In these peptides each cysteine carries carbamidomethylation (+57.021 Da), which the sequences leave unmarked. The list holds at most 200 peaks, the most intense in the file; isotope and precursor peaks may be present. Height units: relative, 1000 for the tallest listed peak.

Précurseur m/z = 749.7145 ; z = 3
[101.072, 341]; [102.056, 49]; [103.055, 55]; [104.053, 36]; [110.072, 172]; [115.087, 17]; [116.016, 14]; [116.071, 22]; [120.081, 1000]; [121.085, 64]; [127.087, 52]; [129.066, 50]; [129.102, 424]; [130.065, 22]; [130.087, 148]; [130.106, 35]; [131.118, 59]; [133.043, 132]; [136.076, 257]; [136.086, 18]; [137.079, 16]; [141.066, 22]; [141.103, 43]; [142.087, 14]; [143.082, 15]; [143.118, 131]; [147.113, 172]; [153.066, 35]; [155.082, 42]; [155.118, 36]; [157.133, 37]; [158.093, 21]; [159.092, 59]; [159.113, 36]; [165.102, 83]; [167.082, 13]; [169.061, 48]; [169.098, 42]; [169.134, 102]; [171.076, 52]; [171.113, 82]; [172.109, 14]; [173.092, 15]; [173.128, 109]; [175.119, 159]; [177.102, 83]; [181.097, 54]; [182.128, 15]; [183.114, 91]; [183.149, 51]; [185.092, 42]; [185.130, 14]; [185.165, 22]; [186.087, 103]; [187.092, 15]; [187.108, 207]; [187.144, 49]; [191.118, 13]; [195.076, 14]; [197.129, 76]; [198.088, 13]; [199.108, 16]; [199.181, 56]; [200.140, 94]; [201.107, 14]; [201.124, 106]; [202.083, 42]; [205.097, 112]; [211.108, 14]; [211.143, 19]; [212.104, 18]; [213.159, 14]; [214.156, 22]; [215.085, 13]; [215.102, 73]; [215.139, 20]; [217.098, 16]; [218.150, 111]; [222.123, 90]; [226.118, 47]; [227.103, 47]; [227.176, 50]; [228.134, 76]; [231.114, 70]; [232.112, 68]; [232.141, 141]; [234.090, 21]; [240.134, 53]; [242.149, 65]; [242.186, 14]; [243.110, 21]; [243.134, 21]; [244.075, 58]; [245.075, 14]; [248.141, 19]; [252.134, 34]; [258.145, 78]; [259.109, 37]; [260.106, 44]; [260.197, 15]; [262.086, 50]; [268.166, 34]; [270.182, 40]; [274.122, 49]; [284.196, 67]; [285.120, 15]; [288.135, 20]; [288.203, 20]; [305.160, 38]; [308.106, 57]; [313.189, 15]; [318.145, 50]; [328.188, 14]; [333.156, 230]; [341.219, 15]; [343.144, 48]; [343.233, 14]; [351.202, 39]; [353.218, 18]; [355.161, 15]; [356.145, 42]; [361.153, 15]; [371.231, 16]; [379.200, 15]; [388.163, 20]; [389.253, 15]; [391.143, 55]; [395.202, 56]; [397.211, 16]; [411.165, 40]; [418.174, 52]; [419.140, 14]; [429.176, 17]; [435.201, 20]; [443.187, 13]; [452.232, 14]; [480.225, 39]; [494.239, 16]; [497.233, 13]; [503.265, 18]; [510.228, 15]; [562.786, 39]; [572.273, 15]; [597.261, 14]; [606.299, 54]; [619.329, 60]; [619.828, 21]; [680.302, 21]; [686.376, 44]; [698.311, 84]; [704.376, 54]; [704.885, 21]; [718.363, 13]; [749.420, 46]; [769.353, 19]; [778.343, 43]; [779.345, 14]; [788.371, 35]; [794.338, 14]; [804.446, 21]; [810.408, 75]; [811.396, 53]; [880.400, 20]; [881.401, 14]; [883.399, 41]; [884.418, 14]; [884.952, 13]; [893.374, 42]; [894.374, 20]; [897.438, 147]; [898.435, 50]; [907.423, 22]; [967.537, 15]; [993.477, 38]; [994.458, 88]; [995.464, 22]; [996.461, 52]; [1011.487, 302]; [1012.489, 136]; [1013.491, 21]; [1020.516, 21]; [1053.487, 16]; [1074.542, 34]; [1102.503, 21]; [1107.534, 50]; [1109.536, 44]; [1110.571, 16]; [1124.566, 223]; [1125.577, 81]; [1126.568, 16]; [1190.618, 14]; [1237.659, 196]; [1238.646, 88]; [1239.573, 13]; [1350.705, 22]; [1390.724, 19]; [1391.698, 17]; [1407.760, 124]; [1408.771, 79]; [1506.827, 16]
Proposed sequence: FGQFCTVGILINSGSRYEAK [firm, 99%]
Modified residues: only the fixed ones
Elemental formula: C100H155N27O30S
Calculated monoisotopic mass: 2246.1154 Da
Matched intensity: 51%
Species: Homo sapiens
Measured neutral mass: 2246.122 Da
Labelled peaks: {"120.081": "Imm-F", "129.102": "y1-H2O", "101.072": "Imm-Q", "1011.487": "y9", "136.076": "Imm-Y", "333.156": "b3", "1124.566": "y10", "1237.659": "y11", "147.113": "y1", "130.087": "y1-NH3", "897.438": "y8", "1012.489": "y9 iso1", "133.043": "Imm-C(cam)", "1407.760": "y13", "205.097": "b2", "218.150": "y2", "201.124": "y2-NH3", "200.140": "y2-H2O", "994.458": "y9-NH3", "177.102": "a2", "1125.577": "y10 iso1", "1408.771": "y13 iso1", "258.145": "internal-TVG", "810.408": "y7", "284.196": "internal-GIL", "121.085": "Imm-F iso1", "619.329": "y11 2+", "704.376": "y13 2+", "240.134": "internal-TVG-H2O", "418.174": "internal-CTVG", "1107.534": "y10-NH3", "898.435": "y8 iso1", "102.056": "Imm-E", "343.144": "internal-CTV-H2O", "270.182": "internal-VGI", "480.225": "b4", "562.786": "y10 2+", "305.160": "a3", "993.477": "y9-H2O", "130.106": "y1-H2O iso1", "995.464": "y9-NH3 iso1", "1350.705": "b12", "619.828": "y11 2+ iso1", "704.885": "y13 2+ iso1", "1013.491": "y9 iso2", "804.446": "y15 2+", "1390.724": "y13-NH3", "371.231": "internal-TVGI", "1506.827": "y14", "137.079": "Imm-Y iso1", "361.153": "internal-CTV", "341.219": "internal-LIN", "452.232": "a4", "497.233": "y9-H2O 2+"}

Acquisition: organism=Homo sapiens. Conditions of this sample: material: peripheral blood mononuclear cells; treatment: inflammatory stimulation; extract: cytoplasmic protein fraction; method: Q Exactive, shotgun LC-MS/MS. Protease for the digest: trypsin. Which fragmentation method? HCD.